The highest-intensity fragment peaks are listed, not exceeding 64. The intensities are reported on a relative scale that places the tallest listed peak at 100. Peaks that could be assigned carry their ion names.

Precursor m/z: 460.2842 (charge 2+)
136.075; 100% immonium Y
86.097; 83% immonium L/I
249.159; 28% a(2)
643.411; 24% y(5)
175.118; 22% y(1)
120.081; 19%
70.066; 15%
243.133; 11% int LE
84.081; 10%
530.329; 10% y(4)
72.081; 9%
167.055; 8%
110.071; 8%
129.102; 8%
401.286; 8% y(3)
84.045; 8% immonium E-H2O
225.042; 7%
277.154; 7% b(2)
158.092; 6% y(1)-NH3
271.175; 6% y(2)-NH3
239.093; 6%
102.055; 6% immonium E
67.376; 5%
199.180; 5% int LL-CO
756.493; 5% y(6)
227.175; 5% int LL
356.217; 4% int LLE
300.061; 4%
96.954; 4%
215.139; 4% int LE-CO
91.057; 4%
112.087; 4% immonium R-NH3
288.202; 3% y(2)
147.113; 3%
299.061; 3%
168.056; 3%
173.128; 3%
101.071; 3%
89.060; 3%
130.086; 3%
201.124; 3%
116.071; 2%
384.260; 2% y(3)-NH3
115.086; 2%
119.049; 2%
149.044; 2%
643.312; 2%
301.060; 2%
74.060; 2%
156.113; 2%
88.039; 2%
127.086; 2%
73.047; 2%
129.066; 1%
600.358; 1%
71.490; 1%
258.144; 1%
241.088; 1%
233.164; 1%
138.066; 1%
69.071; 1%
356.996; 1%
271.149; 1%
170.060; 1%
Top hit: YLLELLR [probable, 95%]
PTMs: none
Formula: C44H74N10O11
Error: -0.0 ppm
Cleavages seen: 6 of 6
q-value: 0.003
Neutral mass: 918.554 Da
Order not shown by the fragments: none

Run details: Digestion of the proteins employed trypsin. Fragmentation method: HCD.